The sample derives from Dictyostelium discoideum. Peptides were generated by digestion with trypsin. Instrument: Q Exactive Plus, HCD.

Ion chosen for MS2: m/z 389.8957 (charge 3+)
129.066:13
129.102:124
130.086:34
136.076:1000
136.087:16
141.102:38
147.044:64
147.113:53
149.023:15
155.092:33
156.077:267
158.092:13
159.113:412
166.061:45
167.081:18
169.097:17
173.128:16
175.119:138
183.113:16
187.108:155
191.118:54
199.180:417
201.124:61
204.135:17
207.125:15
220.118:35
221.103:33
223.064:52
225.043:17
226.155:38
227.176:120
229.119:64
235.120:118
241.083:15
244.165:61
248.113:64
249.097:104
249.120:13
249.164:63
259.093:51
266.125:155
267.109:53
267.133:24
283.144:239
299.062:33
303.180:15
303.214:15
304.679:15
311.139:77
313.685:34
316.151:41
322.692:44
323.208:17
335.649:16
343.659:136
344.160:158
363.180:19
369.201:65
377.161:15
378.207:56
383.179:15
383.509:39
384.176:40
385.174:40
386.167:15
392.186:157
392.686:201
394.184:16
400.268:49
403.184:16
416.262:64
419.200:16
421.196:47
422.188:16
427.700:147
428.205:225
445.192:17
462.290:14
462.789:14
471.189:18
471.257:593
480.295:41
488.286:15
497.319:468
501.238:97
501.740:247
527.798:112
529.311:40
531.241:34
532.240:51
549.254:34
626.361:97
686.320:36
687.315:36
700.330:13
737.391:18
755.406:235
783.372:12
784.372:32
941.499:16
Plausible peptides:
- IISVEEPPKR (prob. 99%)
Modifications: none
Elemental formula: C52H90N14O16
Intensity explained: 31%
Bonds covered: 8 of 9
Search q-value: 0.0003
From protein: Electron transfer flavoprotein subunit beta (etfb, Q54YZ4)
Organism: Dictyostelium discoideum
Residues the ladder does not order: S3-V4
Peaks accounted for: 158.092 = y1-NH3, 175.119 = y1, 199.180 = a2, 227.176 = b2, 249.164 = y4++, 303.214 = y2, 304.679 = y5-H2O++, 313.685 = y5++, 316.151 = internal SVE, 323.208 = internal PPK, 369.201 = y6-H2O++, 378.207 = y6++, 400.268 = y3, 445.192 = internal SVEE, 471.257 = y8++, 480.295 = y4-NH3, 497.319 = y4, 527.798 = y9++, 626.361 = y5, 737.391 = y6-H2O, 755.406 = y6, 941.499 = y8